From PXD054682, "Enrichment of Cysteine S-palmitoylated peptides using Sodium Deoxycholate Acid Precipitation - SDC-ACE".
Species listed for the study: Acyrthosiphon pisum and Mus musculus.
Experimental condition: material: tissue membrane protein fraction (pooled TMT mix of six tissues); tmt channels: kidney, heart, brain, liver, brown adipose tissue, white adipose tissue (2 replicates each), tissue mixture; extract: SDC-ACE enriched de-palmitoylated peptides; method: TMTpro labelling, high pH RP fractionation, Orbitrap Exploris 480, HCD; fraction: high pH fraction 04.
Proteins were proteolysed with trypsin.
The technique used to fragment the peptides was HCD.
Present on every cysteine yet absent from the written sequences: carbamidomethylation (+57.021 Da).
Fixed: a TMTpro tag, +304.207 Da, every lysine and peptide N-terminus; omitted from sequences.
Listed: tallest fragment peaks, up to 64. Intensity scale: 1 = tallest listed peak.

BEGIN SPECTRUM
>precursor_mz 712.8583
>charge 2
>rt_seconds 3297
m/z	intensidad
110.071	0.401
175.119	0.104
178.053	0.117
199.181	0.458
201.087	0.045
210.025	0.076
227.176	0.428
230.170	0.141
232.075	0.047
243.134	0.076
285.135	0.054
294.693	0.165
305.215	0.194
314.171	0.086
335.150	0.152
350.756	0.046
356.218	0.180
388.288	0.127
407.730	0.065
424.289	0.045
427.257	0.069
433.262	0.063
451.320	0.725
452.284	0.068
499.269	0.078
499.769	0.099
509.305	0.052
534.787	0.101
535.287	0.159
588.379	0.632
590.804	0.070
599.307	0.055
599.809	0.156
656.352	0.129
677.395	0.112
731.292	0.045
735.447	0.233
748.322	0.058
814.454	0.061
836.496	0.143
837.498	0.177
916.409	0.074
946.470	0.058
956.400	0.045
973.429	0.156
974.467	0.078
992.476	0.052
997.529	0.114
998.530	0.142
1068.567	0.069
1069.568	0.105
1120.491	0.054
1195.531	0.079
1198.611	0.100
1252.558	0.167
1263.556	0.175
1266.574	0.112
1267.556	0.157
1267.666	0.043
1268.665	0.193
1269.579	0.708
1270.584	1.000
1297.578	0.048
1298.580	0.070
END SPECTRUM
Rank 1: FGPAHFECR
Match confidence: probable
Not ruled out: n/a
Modifications: only the fixed ones
Calculated mass: 1423.6991 Da
Error: +2.0 ppm
Explained intensity: 16%
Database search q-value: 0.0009
Taxon: Mus musculus
Precursor neutral mass: 1423.702 Da
Order taken from the database: P3-A4, F6-E7
Peak identities: 175.12 -> y1 +R | 335.15 -> y2 +C | 748.32 -> y5 +HFE | 916.41 -> y7 +PA | 973.43 -> y8 +G | 452.28 -> b1 +F | 509.31 -> b2 +G | 677.40 -> b4 +PA | 814.45 -> b5 +H | 407.73 -> b5++ | 731.29 -> y5-NH3 | 956.40 -> y8-NH3 | 424.29 -> a1 | 110.07 -> H immonium | 305.22 -> whole tag